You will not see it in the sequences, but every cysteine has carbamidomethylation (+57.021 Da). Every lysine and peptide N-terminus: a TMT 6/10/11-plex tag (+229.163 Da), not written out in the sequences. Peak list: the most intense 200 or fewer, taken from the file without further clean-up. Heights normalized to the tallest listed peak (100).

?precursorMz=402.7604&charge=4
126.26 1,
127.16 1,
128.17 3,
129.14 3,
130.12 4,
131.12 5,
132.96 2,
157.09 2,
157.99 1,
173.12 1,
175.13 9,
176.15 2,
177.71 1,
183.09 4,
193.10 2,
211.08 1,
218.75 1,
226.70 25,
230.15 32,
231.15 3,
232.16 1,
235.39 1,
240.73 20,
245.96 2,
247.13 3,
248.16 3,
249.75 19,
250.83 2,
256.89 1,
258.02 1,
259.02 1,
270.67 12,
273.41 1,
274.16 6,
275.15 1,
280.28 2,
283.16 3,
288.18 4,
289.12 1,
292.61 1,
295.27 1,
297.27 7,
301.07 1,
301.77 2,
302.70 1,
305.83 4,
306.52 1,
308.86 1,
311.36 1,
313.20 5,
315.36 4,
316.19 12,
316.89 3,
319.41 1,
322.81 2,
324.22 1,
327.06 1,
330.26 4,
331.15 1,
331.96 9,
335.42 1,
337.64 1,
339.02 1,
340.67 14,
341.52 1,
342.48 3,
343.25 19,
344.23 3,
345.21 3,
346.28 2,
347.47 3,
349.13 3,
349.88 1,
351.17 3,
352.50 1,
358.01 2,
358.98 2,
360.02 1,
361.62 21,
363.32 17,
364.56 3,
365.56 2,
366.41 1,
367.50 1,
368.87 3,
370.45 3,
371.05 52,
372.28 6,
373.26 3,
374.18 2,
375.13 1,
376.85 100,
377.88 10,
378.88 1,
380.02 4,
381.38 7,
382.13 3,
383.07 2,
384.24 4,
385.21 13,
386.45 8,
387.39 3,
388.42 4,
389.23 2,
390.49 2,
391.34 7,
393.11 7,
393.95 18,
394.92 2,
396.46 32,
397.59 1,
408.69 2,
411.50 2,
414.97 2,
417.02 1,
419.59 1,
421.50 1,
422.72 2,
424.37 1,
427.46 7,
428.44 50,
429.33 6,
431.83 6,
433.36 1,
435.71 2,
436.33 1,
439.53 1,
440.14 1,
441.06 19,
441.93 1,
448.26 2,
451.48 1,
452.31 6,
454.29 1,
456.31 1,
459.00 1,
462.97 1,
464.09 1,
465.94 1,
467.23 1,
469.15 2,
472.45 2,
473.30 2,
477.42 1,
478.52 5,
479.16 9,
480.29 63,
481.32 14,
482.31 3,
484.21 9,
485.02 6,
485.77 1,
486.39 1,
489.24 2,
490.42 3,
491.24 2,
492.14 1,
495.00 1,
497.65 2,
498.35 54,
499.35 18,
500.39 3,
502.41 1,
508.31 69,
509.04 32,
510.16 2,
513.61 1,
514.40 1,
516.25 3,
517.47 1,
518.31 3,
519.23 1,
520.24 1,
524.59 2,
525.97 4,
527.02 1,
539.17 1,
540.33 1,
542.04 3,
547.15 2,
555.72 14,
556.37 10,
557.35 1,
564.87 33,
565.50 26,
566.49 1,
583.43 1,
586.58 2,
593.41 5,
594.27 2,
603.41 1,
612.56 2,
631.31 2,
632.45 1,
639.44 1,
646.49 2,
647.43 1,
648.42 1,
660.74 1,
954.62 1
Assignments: 175.13 -> y1 +R | 288.18 -> y2 +I | 498.35 -> y4 +PL | 249.75 -> y4++ | 428.44 -> y5++ +K | 508.31 -> y6++ +C | 564.87 -> y7++ +L | 343.25 -> b1 +L | 480.29 -> b2 +H | 240.73 -> b2++ | 593.41 -> b3 +L | 555.72 -> b5++ +CK | 371.05 -> b5+++ | 441.06 -> b7+++ +PL | 452.31 -> a2 | 376.85 -> y7+++ or b4++ | 481.32 -> b2 isotope | 499.35 -> y4 isotope | 594.27 -> b3 isotope
Rank 1: LHLCKPLIR
ID confidence: 0.99
Modifications: only the fixed ones
Chemical formula: C68[13C]8H132N18[15N]2O15S
Precursor mass error: +0.9 ppm
Explained intensity: 46%
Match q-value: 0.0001
From protein: PCI domain-containing protein 2 (PCID2, Q5JVF3)
Species: Homo sapiens
Order taken from the database: P6-L7

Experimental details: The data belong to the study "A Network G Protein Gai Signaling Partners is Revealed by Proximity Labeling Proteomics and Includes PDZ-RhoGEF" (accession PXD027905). Sample species: Homo sapiens. Digest: trypsin. These are CID spectra acquired on Orbitrap Fusion. Fragment tolerance: 0.5 m/z.